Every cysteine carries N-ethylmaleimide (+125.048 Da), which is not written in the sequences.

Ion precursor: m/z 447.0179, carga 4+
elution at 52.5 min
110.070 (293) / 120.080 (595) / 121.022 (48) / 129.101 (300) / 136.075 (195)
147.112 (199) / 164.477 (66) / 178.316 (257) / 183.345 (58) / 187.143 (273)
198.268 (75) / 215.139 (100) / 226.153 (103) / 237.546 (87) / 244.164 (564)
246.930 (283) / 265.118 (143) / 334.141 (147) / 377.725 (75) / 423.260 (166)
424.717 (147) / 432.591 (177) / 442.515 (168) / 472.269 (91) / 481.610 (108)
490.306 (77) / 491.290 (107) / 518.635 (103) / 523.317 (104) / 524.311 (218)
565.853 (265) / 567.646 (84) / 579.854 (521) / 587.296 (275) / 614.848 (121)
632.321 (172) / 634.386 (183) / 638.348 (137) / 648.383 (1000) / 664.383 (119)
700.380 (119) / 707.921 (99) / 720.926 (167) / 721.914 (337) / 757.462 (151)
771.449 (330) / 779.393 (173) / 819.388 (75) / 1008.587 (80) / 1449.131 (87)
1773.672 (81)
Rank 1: TIIIRREYLHFVPK, 99%
Monoisotopic mass: 1784.0461 Da; Mass error: -2.0 ppm; Observed mass: 1784.042 Da
Assignments: 147.11 = y1; 244.16 = y2; 490.31 = y4; 524.31 = y12^3; 215.14 = b2; 523.32 = b8^2; 579.85 = b9^2; 648.38 = b10^2; 432.59 = b10^3; 721.91 = b11^2; 481.61 = b11^3; 771.45 = b12^2; 129.10 = y1-18; 226.15 = y2-18; 187.14 = a2; 442.52 = precursor-18^4; 110.07 = immonium H; 120.08 = immonium F; 136.08 = immonium Y

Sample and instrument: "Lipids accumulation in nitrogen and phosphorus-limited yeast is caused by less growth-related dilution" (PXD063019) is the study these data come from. Species listed for the study: Yarrowia lipolytica and Rhodotorula toruloides. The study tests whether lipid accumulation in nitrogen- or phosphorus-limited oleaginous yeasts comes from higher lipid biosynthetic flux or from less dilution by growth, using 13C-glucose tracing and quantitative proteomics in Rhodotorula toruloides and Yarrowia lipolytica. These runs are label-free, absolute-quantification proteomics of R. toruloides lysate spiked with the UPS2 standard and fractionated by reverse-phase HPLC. Digestion protease: trypsin. Peptides were fragmented with HCD.